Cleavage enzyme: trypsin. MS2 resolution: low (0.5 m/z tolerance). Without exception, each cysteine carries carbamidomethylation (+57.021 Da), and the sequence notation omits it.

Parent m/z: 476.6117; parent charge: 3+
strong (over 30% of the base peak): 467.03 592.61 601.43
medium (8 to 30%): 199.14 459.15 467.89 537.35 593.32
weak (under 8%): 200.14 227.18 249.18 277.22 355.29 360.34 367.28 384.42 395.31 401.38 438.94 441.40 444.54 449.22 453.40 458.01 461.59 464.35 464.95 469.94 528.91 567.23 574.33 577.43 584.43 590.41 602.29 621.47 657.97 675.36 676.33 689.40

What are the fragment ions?
199.14: a2+
227.18: b2+
355.29: b3+
459.15: y4+
537.35: y10++
574.33: y5+
601.43: y11++
657.97: y12++

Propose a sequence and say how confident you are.
  LIQQGSNIDAIKK (confidence 99%)